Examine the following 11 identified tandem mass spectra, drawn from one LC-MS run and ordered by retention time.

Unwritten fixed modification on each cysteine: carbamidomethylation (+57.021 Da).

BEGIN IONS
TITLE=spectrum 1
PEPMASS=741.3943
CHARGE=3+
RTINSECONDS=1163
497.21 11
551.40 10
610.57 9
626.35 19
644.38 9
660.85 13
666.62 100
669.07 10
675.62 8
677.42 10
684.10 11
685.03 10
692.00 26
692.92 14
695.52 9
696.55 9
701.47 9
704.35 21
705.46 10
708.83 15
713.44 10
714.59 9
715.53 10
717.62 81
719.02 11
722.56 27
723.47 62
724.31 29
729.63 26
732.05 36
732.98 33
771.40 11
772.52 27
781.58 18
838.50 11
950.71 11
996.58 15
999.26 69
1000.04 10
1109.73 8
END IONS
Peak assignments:
- 701.47: y8
- 669.07: y14 2+
- 717.62: y15 2+ +P
- 781.58: y16 2+ +Q
- 950.71: y19 2+ +PLQ
- 999.26: y20 2+ +P
- 666.62: y20 3+
- 838.50: y10-NH3
- 644.38: b6-NH3
- 771.40: b7-H2O
Call: QPPPLQQPPQQQGPSGAGKPGK, 90%

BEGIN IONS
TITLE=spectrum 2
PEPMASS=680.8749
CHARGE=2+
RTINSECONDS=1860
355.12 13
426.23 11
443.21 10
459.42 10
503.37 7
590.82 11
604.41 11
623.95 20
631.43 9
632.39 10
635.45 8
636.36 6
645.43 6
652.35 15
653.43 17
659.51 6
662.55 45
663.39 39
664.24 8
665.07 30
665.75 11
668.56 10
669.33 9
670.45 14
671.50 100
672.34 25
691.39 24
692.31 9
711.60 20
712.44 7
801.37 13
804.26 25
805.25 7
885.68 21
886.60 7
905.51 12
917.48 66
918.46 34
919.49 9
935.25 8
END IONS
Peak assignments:
- 503.37: y4
- 604.41: y5 +T
- 691.39: y6 +S
- 804.26: y7 +L
- 905.51: y8 +T
- 670.45: b7
- 652.35: b7-H2O
- 671.50: precursor-H2O 2+
- 692.31: y6 isotope
- 805.25: y7 isotope
Call: LAAEATLSTTQVR, 99%

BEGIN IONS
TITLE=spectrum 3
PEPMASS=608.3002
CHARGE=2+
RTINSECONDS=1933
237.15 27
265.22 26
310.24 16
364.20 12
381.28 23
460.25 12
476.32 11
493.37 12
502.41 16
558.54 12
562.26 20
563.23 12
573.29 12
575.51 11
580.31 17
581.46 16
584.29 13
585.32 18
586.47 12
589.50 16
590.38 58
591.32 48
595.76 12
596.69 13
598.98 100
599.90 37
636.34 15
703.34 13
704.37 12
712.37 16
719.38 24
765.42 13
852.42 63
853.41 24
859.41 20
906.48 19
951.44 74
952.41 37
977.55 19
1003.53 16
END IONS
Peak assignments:
- 636.34: y6
- 765.42: y7 +E
- 852.42: y8 +S
- 951.44: y9 +V
- 476.32: y9 2+
- 265.22: b2 +TY
- 364.20: b3 +V
- 580.31: b5 +SE
- 562.26: b5-H2O
- 237.15: a2
- 598.98: precursor-H2O 2+
- 853.41: y8 isotope
- 952.41: y9 isotope
Call: TYVSESGMTLK, 90%

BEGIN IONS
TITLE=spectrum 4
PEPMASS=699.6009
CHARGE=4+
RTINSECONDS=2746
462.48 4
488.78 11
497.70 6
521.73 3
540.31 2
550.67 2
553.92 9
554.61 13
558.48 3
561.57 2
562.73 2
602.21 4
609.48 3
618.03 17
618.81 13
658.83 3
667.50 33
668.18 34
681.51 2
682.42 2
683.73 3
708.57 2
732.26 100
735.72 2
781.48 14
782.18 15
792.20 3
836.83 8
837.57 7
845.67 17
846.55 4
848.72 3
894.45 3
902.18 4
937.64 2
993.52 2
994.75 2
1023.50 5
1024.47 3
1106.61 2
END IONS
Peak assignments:
- 732.26: y12 2+
- 781.48: y13 2+ +V
- 845.67: y14 2+ +Q
- 902.18: y15 2+ +L
- 937.64: y16 2+ +A
- 993.52: b9
- 1106.61: b10 +L
- 553.92: b10 2+
- 618.03: b11 2+ +Q
- 667.50: b12 2+ +V
Call: KPAHEMLDALQVPYEDEGHYVVVR, 90%

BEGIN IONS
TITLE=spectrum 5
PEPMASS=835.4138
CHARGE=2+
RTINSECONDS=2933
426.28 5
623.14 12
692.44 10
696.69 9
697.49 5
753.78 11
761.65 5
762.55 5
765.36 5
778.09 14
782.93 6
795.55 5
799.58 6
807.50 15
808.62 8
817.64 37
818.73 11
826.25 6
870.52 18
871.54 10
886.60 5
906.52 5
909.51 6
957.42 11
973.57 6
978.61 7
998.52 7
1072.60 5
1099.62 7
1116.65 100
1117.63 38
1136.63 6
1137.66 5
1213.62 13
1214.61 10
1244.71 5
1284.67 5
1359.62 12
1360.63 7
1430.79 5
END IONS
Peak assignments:
- 692.44: y6
- 807.50: y7 +D
- 906.52: y8 +V
- 1116.65: y10 +PL
- 1244.71: y11 +K
- 623.14: y11 2+
- 696.69: y12 2+ +F
- 778.09: y13 2+ +Y
- 426.28: b3 +DYF
- 978.61: b8
- 1099.62: y10-NH3
- 1136.63: a10
- 808.62: y7 isotope
- 1117.63: y10 isotope
Call: DYFKPLVDSVNNMK, 99%

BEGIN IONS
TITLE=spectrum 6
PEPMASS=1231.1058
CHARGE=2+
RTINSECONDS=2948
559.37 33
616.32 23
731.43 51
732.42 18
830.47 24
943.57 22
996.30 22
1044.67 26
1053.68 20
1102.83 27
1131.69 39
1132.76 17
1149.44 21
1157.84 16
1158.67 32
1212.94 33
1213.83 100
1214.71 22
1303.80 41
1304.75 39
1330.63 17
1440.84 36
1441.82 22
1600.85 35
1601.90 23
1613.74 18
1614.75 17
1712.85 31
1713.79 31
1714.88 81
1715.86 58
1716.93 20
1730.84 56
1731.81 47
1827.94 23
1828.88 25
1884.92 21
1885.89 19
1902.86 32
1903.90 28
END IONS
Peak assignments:
- 559.37: y5
- 731.43: y7 +GD
- 830.47: y8 +V
- 943.57: y9 +L
- 1044.67: y10 +T
- 1131.69: y11 +S
- 1303.80: y13 +AT
- 1440.84: y14 +H
- 1600.85: y15 +C
- 1714.88: y16 +N
- 1827.94: y17 +I
- 996.30: y18 2+ +Y
- 1102.83: y20 2+ +VN
- 1158.67: b9
- 1330.63: b11 +AT
- 1730.84: b15
- 1902.86: b17 +GD
- 616.32: b5-H2O
- 1613.74: b14-H2O
- 1712.85: b15-H2O
- 1884.92: b17-H2O
- 732.42: y7 isotope
- 1132.76: y11 isotope
- 1304.75: y13 isotope
- 1441.82: y14 isotope
- 1601.90: y15 isotope
- 1713.79: b15-H2O isotope
- 1715.86: y16 isotope
- 1731.81: b15 isotope
- 1828.88: y17 isotope
- 1903.90: b17 isotope
Call: EQVNYINCHATSTLVGDIAEVK, 99%

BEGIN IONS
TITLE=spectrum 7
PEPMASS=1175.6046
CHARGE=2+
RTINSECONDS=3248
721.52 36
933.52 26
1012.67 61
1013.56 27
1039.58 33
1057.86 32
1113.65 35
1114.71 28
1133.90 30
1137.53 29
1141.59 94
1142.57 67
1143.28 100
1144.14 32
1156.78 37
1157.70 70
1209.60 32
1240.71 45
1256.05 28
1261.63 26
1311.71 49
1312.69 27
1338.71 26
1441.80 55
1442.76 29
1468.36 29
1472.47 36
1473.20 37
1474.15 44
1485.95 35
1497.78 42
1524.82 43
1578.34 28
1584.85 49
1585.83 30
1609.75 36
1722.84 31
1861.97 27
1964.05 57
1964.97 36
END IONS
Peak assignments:
- 1012.67: y9
- 1141.59: y10 +E
- 1240.71: y11 +V
- 1311.71: y12 +A
- 1497.78: y14 +GE
- 1584.85: y15 +S
- 1861.97: y18 +GGY
- 1039.58: b10
- 1209.60: b12 +AV
- 1338.71: b13 +E
- 1609.75: b16 +GDV
- 1722.84: b17 +L
- 1964.05: b19 +QI
- 1013.56: y9 isotope
- 1142.57: y10 isotope
- 1312.69: y12 isotope
- 1585.83: y15 isotope
- 1964.97: b19 isotope
Call: VLIYGGYSGEAVEGDVLQIDPR, 90%

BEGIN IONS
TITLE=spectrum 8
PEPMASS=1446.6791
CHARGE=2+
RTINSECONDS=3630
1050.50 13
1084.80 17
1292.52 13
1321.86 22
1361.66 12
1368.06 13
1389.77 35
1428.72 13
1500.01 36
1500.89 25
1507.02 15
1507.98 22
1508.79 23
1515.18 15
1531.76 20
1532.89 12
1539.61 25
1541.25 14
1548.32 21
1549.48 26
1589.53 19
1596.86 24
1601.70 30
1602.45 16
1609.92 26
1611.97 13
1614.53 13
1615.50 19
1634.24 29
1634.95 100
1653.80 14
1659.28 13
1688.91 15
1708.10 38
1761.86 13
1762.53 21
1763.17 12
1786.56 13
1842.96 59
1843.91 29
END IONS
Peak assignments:
- 1389.77: y11
- 1531.76: y13 +AA
- 1842.96: y16 +PTI
- 1084.80: y19 2+ +PEV
- 1321.86: y23 2+
- 1050.50: b9
- 1361.66: b12 +PTI
- 1708.10: b16
- 1532.89: y13 isotope
- 1843.91: y16 isotope
Call: YSPDYVPEVPTIAAGFNDFPWSYTR, 90%

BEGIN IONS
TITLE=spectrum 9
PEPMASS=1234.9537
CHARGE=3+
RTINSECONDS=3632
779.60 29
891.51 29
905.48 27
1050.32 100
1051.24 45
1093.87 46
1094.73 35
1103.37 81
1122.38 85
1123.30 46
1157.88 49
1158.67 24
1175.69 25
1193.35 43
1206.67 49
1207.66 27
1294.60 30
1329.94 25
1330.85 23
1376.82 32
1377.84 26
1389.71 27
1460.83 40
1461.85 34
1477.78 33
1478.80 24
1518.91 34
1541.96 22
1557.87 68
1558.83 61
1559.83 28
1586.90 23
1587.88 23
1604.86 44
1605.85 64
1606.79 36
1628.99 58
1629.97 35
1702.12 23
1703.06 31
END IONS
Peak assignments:
- 891.51: y8
- 1175.69: y11 +NAV
- 1557.87: y15
- 779.60: y15 2+
- 1628.99: y16 +A
- 1050.32: y21 2+
- 1093.87: y22 2+ +S
- 1157.88: y24 2+ +AG
- 1193.35: y25 2+ +A
- 1294.60: y27 2+ +TT
- 1329.94: y28 2+ +A
- 1389.71: b14
- 1604.86: b17 +AGS
- 1702.12: b35 2+
- 1586.90: b17-H2O
- 1122.38: y23 2+ or b24 2+
- 1460.83: y14 or b15
- 1558.83: y15 isotope
- 1587.88: b17-H2O isotope
- 1629.97: y16 isotope
Call: LDAAPSITYLATTAAGSPAGNMAPDAVNAVTWGVFPGK, 90%

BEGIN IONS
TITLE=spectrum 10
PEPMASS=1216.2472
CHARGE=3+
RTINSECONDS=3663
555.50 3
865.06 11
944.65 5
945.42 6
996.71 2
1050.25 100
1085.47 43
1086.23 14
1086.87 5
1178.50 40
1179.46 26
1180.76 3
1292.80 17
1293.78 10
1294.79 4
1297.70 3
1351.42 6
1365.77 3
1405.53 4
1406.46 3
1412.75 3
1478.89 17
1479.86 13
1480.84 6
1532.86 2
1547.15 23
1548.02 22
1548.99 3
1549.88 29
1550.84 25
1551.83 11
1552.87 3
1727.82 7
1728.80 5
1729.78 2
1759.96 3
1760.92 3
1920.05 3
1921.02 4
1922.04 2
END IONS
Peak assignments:
- 996.71: y9
- 1297.70: y12 +GDE
- 1412.75: y13 +D
- 1727.82: y16 +PAF
- 944.65: y17 2+ +C
- 1085.47: y20 2+ +APL
- 1178.50: y21 2+ +W
- 1405.53: y26 2+
- 1547.15: y29 2+ +PDA
- 555.50: b5
- 1292.80: b13
- 1478.89: b14 +W
- 1549.88: b15 +A
- 1759.96: b17 +PL
- 1920.05: b18 +C
- 1532.86: b15-NH3
- 1293.78: b13 isotope
- 1479.86: b14 isotope
- 1550.84: b15 isotope
- 1728.80: y16 isotope
- 1760.92: b17 isotope
- 1921.02: b18 isotope
Call: VEVQVPDAGGNLIWAPLCPAFDGDESFVADVACK, 90%

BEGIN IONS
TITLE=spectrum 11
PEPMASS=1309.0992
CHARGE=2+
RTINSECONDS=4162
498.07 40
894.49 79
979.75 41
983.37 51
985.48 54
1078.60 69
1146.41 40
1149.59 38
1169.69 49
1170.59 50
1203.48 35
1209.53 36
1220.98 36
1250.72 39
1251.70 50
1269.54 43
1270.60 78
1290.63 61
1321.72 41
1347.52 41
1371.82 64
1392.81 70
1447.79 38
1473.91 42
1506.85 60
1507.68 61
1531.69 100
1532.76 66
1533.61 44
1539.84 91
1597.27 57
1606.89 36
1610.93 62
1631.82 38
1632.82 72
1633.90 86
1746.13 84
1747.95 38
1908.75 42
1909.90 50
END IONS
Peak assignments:
- 894.49: y7
- 1078.60: y9 +AL
- 1149.59: y10 +A
- 1250.72: y11 +T
- 1321.72: y12 +A
- 1392.81: y13 +A
- 1539.84: y14 +F
- 1610.93: y15 +A
Call: NQGGCGSCWAFAATAALESNYLIR, 90%

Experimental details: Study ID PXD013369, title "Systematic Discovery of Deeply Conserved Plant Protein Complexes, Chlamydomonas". Organism of origin: Chlamydomonas reinhardtii. Recorded for this sample: run type: fraction series; material: whole cells; fraction: 50. The protease here was trypsin. Fragmentation mode: CID. The fragment scans are low resolution (about ±0.5 m/z).